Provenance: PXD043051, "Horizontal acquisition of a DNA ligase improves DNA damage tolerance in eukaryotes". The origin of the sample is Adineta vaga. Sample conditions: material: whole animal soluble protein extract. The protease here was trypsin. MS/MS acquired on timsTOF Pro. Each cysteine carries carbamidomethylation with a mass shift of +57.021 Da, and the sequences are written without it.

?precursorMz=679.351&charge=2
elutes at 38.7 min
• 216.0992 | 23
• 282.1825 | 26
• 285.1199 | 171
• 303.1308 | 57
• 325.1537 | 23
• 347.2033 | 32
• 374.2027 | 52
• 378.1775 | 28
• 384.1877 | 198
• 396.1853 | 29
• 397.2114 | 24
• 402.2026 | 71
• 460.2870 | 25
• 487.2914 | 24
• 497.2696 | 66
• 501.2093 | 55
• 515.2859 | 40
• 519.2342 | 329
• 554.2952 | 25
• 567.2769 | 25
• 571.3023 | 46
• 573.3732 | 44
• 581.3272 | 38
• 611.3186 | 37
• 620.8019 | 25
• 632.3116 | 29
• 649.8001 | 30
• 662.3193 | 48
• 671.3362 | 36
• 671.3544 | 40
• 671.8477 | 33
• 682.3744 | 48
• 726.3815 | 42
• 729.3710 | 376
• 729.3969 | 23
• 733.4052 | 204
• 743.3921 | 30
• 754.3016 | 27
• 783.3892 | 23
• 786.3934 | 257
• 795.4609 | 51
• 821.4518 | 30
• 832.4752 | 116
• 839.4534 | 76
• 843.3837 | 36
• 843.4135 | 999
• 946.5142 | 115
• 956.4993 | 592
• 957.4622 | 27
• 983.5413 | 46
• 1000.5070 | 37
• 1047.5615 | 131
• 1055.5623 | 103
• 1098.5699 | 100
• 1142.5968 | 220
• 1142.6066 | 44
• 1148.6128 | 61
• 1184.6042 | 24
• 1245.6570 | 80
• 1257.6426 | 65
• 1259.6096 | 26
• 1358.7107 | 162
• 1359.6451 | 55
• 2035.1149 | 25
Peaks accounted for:
519.2342  y4
632.3116  y5
729.3710  y6
786.3934  y7
843.4135  y8
956.4993  y9
1055.5623  y10
1142.5968  y11
216.0992  b2
303.1308  b3
402.2026  b4
515.2859  b5
726.3815  b8
839.4534  b9
285.1199  b3-18
384.1877  b4-18
497.2696  b5-18
554.2952  b6-18
611.3186  b7-18
821.4518  b9-18
374.2027  a4
487.2914  a5
Matches:
- SQSVLGGPLPSCR, 0.99
Elemental formula: C56H96N18O19S | Share of listed intensity explained: 64% | Bond coverage: 8 of 12 | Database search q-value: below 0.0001 | Stretches of unproven order: S1-Q2, P10-R13